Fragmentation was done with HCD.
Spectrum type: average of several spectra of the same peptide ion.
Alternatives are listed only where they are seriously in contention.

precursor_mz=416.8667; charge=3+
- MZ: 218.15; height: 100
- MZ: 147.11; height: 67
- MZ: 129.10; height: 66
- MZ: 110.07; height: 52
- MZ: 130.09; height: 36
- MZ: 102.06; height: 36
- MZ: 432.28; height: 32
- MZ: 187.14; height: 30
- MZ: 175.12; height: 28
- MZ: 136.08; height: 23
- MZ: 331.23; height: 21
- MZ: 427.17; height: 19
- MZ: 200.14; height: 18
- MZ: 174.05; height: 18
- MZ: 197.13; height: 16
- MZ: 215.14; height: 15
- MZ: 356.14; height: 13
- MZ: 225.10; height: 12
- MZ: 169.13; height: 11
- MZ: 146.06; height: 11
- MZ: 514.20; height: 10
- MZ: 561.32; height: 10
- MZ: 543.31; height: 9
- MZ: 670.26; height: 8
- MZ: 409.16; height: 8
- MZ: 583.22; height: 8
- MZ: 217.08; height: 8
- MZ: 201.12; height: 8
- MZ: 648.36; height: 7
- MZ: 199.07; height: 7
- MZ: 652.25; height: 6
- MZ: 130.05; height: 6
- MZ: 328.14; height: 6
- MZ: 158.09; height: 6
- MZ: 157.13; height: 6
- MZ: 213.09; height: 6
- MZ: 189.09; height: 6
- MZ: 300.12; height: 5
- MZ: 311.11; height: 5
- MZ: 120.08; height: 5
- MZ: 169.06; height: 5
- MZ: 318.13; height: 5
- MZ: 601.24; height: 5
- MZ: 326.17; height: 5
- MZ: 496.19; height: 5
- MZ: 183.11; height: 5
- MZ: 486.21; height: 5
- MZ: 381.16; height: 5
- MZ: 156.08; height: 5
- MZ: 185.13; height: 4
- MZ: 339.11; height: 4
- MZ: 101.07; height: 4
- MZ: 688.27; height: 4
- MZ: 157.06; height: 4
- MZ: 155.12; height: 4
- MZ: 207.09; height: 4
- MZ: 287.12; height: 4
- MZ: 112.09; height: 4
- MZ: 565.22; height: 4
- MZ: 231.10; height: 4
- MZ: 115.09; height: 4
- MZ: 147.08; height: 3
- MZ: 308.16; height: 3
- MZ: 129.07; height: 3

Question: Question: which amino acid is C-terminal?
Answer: Lysine (K)

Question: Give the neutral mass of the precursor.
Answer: 1247.578 Da, where the mass equals 3 times (m/z − 1.00728).

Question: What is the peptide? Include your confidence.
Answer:
  AW[Dioxidation]HSSSETIAK | almost certain, 99%

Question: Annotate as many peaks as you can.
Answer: immonium E = 102.06 | immonium H = 110.07 | y1-H2O+ = 129.10 | y1-NH3+ = 130.09 | y1+ = 147.11 | int. IA-CO = 157.13 | int. IA = 185.13 | int. TI-CO = 187.14 | int. SE-CO = 189.09 | int. TI-H2O = 197.13 | int. SE-H2O = 199.07 | y2-H2O+ = 200.14 | y2-NH3+ = 201.12 | int. HS-H2O = 207.09 | int. ET-H2O = 213.09 | int. TI = 215.14 | int. SE = 217.08 | y2+ = 218.15 | int. HS = 225.10 | int. ET = 231.10 | int. SET-H2O = 300.12 | int. SET = 318.13 | int. W[Dioxidation]H-CO = 328.14 | y3+ = 331.23 | int. W[Dioxidation]H = 356.14 | b7++ = 409.16 | b3+ = 427.17 | y4+ = 432.28 | a4+ = 486.21 | b4-H2O+ = 496.19 | b4+ = 514.20 | y5-H2O+ = 543.31 | y5+ = 561.32 | b5-H2O+ = 583.22 | b5+ = 601.24 | y6+ = 648.36 | b6-H2O+ = 670.26 | b6+ = 688.27

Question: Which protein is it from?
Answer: Alkyl hydroperoxide reductase C (ahpC, P0AE08), residues 81 to 91.

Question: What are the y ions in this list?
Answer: y1, y2, y3, y4, y5 and y6.

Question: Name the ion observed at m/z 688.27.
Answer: That's b6+ at m/z 688.27, in other words the first 6 residues (AWHSSS), charge 1+.

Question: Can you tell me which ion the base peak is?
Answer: It is y2+ at m/z 218.15: the last 2 residues (AK), charge 1+.